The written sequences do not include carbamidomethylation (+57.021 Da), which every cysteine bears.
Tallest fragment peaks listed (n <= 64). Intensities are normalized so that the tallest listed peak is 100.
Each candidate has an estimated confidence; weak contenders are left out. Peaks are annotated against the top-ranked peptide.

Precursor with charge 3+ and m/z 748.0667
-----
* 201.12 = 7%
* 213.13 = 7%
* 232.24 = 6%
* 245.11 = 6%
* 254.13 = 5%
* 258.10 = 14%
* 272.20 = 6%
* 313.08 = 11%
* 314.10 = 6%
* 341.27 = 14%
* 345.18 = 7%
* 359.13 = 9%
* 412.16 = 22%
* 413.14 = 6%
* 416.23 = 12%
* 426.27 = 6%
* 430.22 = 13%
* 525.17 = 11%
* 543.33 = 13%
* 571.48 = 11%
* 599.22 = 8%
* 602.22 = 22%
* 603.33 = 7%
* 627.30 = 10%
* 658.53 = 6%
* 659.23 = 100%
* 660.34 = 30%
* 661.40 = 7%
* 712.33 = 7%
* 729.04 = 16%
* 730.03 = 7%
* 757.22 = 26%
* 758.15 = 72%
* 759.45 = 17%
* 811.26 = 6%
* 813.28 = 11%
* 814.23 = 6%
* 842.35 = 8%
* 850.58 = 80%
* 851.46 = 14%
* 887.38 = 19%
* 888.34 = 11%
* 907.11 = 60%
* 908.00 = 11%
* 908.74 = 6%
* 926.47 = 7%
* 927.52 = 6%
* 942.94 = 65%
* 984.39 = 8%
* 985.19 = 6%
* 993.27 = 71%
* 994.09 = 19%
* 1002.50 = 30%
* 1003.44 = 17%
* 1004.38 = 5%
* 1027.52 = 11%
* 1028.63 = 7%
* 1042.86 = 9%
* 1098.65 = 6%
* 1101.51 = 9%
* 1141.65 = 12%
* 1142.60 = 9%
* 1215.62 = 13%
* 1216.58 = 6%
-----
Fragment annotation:
| m/z | ion |
|---|---|
| 272.20 | y2 |
| 359.13 | y3 |
| 907.11 | y16++ |
| 430.22 | b5 |
| 729.04 | b14++ |
| 942.94 | b18++ |
| 254.13 | y2-H2O |
| 341.27 | y3-H2O |
| 412.16 | b5-H2O |
| 258.10 | a3 or y4++ |
| 413.14 | b5-H2O isotope |
Proposed peptide: SVVGSGSWQRVNAQTAVRSPR
Reliability: 0.90
Modified residues: none
Precursor error: +2.5 ppm
Intensity explained: 22%
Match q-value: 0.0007
Residues the ladder does not order: S1-S5, G6-Q14, T15-R18, P20-R21

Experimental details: Organism of origin: Homo sapiens. The proteins had been digested by trypsin. Run on Orbitrap Fusion Lumos. Low-resolution MS/MS; allow 0.5 m/z on fragment masses.